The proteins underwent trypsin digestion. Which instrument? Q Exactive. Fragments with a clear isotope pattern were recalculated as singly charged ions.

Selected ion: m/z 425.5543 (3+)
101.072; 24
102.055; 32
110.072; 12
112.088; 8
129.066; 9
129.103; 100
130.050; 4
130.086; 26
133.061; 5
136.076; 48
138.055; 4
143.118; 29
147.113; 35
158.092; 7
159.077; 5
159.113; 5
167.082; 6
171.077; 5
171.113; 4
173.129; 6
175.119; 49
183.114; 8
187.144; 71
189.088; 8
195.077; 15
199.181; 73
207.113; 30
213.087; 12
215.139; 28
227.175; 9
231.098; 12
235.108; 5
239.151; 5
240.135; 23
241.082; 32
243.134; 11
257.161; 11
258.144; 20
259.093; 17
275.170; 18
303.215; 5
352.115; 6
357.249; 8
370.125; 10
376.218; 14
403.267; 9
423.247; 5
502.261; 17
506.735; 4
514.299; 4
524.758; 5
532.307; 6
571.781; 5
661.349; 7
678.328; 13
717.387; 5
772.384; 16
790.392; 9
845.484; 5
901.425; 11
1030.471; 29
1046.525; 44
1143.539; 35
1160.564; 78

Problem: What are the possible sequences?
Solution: LIEEEEEKQK (prob. 99%)

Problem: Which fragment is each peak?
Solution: 101.07 -> immonium Q, 102.06 -> immonium E, 129.10 -> y1-H2O, 130.09 -> y1-NH3, 147.11 -> y1, 199.18 -> a2, 227.18 -> b2, 257.16 -> y2-H2O, 258.14 -> y2-NH3, 275.17 -> y2, 403.27 -> y3, 514.30 -> y4-H2O, 532.31 -> y4, 661.35 -> y5, 772.38 -> y6-H2O, 790.39 -> y6, 901.43 -> y7-H2O, 1030.47 -> y8-H2O, 1143.54 -> y9-H2O

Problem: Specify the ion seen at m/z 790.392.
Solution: The annotation at m/z 790.392 is y6, which stands for the last 6 residues (EEEKQK), charge 1+.

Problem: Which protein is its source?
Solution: Nucleolar protein 10 (NOL10, Q9BSC4), residues 457 to 466.

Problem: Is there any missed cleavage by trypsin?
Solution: Total missed: 1 (after K8).

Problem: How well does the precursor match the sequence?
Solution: We calculate m/z 425.5540, so the error is +0.7 ppm.